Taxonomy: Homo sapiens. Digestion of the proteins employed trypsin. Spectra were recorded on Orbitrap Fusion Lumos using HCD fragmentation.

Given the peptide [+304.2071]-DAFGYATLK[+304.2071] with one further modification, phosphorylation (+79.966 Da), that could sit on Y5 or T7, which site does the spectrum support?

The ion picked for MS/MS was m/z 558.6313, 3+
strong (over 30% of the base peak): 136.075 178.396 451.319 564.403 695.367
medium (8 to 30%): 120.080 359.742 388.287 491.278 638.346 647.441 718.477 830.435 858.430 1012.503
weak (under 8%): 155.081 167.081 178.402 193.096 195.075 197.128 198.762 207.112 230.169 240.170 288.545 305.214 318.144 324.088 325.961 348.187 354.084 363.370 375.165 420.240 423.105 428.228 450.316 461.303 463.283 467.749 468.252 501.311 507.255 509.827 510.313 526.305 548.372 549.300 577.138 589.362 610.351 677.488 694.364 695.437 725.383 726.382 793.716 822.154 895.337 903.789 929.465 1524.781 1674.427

Position of the modification: T7. Written out: [+304.2071]-DAFGYAT[+79.9663]LK[+304.2071]. Supporting ion data: b5 at 858.430 and b6 at 929.465. Fit: T7, not Y5.

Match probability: 0.99
Annotated peaks: y1 = 451.319, b4 = 695.367, Imm-Y = 136.075, y2 = 564.403, b7-H3PO4 = 1012.503, b3 = 638.346, y3-H3PO4 = 647.441, b2 = 491.278, b5 = 858.430, y4-H3PO4 2+ = 359.742, a5 = 830.435, Imm-F = 120.080, y4-H3PO4 = 718.477, a3 = 610.351, b6 = 929.465, b1 = 420.240, cleaved tag = 305.214, a2 = 463.283